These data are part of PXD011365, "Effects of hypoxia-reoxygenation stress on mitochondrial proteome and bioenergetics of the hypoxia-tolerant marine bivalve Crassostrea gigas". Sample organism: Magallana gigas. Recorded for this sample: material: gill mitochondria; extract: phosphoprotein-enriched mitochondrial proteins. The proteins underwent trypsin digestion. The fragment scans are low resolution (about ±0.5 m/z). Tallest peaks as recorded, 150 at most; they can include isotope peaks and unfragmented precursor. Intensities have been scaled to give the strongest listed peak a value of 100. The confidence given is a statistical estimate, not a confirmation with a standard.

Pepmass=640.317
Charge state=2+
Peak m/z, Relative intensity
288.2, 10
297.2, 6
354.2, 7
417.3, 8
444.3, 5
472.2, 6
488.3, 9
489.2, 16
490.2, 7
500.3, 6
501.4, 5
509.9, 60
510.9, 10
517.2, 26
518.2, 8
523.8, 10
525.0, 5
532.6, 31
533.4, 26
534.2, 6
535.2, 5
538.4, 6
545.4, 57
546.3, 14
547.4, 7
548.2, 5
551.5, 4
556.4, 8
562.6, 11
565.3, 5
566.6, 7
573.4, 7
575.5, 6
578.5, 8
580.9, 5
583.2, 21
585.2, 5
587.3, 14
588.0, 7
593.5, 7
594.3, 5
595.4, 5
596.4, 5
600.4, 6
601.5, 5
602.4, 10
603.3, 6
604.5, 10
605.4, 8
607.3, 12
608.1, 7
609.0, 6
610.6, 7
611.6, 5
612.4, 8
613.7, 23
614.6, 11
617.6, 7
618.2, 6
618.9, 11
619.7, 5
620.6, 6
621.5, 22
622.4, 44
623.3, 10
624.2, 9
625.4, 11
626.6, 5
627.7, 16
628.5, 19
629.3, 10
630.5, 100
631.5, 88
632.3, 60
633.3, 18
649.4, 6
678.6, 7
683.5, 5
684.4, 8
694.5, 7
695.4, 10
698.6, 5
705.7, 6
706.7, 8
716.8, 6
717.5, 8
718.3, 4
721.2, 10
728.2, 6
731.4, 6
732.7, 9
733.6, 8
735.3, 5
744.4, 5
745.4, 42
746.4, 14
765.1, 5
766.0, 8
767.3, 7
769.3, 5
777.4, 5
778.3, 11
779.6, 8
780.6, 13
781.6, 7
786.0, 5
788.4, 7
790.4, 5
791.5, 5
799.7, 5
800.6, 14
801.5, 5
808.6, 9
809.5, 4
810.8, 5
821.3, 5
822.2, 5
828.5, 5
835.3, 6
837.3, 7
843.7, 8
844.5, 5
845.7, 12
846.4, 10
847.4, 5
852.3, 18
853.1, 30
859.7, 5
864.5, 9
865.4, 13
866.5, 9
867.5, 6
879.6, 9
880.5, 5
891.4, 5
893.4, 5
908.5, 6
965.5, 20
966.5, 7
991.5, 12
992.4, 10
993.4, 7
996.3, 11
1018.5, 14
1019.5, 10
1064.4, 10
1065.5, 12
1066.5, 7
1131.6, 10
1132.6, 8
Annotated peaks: 288.2 y2 | 417.3 y3 | 488.3 y4 | 545.4 y5 | 632.3 y6 | 745.4 y7 | 908.5 y8 | 965.5 y9 | 735.3 b7 | 354.2 b4-H2O | 517.2 b5-H2O | 846.4 b9-NH3 | 546.3 y5 isotope | 633.3 y6 isotope | 746.4 y7 isotope | 847.4 b9-NH3 isotope | 966.5 y9 isotope
Likeliest peptide: EGQGYISGAELR 99%
Mods: none
Calculated monoisotopic mass: 1278.6204 Da
Share of listed intensity explained: 19%
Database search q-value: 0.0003
Observed mass: 1278.619 Da
Residues whose order the peaks leave open: E1-Q3, L11-R12